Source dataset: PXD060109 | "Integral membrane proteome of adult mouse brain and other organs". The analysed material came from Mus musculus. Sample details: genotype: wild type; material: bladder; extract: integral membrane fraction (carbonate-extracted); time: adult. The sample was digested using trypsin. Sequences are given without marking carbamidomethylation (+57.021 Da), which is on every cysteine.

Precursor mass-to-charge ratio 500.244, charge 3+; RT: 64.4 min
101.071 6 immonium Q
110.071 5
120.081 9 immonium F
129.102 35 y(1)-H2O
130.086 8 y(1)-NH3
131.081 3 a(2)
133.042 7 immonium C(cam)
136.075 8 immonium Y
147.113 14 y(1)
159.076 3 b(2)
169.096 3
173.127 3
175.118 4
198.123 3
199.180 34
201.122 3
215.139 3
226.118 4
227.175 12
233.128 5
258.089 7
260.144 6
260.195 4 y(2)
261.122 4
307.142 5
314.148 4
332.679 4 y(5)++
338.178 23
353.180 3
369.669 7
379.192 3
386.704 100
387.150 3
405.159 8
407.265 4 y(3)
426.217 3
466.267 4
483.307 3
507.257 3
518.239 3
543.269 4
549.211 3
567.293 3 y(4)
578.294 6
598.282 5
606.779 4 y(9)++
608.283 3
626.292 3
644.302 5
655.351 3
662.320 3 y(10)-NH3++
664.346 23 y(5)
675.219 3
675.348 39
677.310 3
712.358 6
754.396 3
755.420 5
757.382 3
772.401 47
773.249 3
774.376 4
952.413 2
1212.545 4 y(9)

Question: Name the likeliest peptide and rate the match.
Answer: ASKPYCQPCFLK
Confidence in the match: confident
Could also be: none found

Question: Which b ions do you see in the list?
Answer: b2.

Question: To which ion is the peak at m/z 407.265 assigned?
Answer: Peak at m/z 407.265, assigned y(3): the last 3 residues (FLK), charge 1+.

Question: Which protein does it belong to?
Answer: Transforming growth factor beta-1-induced transcript 1 protein (Tgfb1i1, Q62219), residues 447 to 458.